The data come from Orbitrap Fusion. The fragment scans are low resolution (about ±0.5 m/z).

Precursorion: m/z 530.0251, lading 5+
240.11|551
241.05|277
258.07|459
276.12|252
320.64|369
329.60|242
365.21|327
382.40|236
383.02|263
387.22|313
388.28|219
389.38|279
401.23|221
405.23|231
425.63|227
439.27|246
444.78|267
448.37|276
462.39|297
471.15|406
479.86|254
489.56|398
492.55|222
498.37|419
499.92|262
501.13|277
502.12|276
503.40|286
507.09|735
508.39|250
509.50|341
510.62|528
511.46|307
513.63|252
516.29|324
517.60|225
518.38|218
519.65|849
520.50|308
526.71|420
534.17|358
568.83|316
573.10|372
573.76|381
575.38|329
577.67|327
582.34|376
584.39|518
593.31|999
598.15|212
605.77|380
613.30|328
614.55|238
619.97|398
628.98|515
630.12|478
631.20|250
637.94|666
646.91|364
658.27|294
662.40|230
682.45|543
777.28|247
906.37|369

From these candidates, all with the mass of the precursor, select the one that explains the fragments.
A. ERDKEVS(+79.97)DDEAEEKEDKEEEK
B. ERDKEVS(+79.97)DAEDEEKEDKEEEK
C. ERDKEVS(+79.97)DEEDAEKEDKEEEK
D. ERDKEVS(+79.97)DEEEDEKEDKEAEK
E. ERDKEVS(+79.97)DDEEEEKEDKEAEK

A fits best. Counting the matched b and y ions gives 21 for A, 19 for B, 19 for C, 10 for D and 13 for E.

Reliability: 0.99
Assigned peaks:
* 276.12 = y2
* 405.23 = y3
* 534.17 = y4
* 662.40 = y5
* 777.28 = y6
* 389.38 = y6^2+
* 906.37 = y7
* 646.91 = y10^2+
* 682.45 = y11^2+
* 401.23 = b3
* 658.27 = b5
* 329.60 = b5^2+
* 593.31 = b10-98^2+
* 628.98 = b11-98^2+
* 258.07 = a2
* 510.62 = parent-98^5+
* 526.71 = parent-18^5+